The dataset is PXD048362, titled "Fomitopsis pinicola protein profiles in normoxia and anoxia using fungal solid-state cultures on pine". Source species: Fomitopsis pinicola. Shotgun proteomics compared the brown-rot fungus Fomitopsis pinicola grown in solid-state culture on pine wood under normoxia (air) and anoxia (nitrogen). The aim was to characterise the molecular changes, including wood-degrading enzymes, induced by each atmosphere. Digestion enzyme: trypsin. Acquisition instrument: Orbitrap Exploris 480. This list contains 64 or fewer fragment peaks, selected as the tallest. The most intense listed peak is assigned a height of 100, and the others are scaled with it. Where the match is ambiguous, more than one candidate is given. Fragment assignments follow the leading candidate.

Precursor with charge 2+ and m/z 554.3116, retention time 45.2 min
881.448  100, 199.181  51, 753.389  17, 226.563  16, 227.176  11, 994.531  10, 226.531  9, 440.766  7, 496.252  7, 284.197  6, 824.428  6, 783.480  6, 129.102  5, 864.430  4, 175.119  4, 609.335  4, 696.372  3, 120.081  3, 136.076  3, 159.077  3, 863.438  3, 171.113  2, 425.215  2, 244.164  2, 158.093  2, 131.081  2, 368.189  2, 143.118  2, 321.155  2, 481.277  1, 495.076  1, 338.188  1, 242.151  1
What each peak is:
y1 +R 175.119
y3 +SY 425.215
y4 +A 496.252
y5 +I 609.335
y6 +S 696.372
y7 +G 753.389
y8 +A 824.428
y9 +G 881.448
y10 +I 994.531
b2 +II 227.176
b3 +G 284.197
y1-NH3 158.093
y2-NH3 321.155
y7-H2O++ 368.189
y9-H2O 863.438
y9-NH3 864.430
b6-H2O 481.277
a2 199.181
int(AS-CO) 131.081
int(IG-CO) 143.118
int(AS) 159.077
int(IG) 171.113
int(IGA) 242.151
immonium Y 136.076
Best candidate: IIGAGSIASYR
How sure: favoured
Lower-ranked matches: ILGAGSIASYR, outside chance